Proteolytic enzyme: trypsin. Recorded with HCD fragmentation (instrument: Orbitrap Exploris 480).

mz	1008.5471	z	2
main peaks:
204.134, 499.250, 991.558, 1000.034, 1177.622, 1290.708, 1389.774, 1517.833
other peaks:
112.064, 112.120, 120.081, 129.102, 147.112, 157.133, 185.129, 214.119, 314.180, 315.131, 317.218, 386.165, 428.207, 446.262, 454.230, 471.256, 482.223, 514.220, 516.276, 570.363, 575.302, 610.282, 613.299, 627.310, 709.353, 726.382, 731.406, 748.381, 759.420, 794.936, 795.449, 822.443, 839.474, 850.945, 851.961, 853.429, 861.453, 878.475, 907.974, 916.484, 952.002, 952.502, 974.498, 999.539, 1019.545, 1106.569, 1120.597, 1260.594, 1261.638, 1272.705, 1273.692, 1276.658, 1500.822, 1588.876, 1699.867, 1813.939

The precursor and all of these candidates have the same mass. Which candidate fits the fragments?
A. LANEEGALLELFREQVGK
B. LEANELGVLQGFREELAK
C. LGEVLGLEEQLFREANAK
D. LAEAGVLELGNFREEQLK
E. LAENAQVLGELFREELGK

Answer: E
Compare the matched b and y ions: 8 for A, 6 for B, 2 for C, 5 for D and 24 for E.

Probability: 99%
Fragment assignments:
120.081	imm. F
129.102	y1-H2O
147.112	y1
157.133	a2
185.129	b2
204.134	y2
315.131	internal AEN
317.218	y3
386.165	internal AENA
446.262	y4
471.256	a5
482.223	b5-NH3
499.250	b5
575.302	y5
610.282	b6-NH3
627.310	b6
709.353	b7-NH3
726.382	b7
731.406	y6
759.420	y13 2+
794.936	y14 2+
822.443	b8-NH3
851.961	y15 2+
861.453	y7-NH3
878.475	y7
907.974	y16-NH3 2+
916.484	y16 2+
952.002	y17 2+
952.502	y17 2+ M+1
991.558	y8
999.539	p-H2O 2+
1000.034	p-NH3 2+
1120.597	y9
1177.622	y10
1272.705	y11-H2O
1273.692	y11-NH3
1290.708	y11
1389.774	y12
1517.833	y13
1588.876	y14
1699.867	b15
1813.939	y16-H2O